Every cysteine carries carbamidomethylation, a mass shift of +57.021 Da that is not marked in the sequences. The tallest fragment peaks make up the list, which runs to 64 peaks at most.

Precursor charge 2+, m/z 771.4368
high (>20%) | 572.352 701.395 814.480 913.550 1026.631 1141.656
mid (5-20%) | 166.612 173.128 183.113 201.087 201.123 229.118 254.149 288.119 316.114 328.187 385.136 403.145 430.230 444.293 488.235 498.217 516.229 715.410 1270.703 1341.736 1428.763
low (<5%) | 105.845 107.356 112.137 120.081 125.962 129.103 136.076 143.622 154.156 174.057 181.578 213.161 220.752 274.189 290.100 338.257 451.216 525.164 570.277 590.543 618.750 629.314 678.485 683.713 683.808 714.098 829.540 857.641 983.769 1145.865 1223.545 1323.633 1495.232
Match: LSAEDLVLEGAGLRV, very high
Modifications: none
Calculated monoisotopic mass: 1540.8461 Da
Precursor error: +8.4 ppm
Bond coverage: 11 of 14
Protein match: Laminin subunit gamma-1 (LAMC1, P11047)
Residues: 590-604
Neutral mass: 1540.859 Da
Order not shown by the fragments: G10-A11, G12-L13, R14-V15
Matched peaks:
m/z 173.13: a2+
m/z 183.11: b2-H2O+
m/z 201.09: int AE
m/z 201.12: b2+
m/z 213.16: int LV
m/z 229.12: int DL
m/z 254.15: b3-H2O+
m/z 274.19: y2+
m/z 288.12: int SAE
m/z 316.11: int AED
m/z 328.19: int DLV
m/z 403.15: int SAED
m/z 444.29: y4+
m/z 488.24: a5+
m/z 498.22: b5-H2O+
m/z 516.23: b5+
m/z 572.35: y6+
m/z 629.31: b6+
m/z 701.40: y7+
m/z 814.48: y8+
m/z 913.55: y9+
m/z 1026.63: y10+
m/z 1141.66: y11+
m/z 1270.70: y12+
m/z 1341.74: y13+
m/z 1428.76: y14+

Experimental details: Species sampled: Homo sapiens. Recorded for this sample: clinical group: histologically normal; time: adult; material: lung; extract: basic reversed-phase peptide fractionation; method: basic reversed-phase fractionation, LTQ Orbitrap Velos; fraction: 19. Precursors were fragmented using HCD.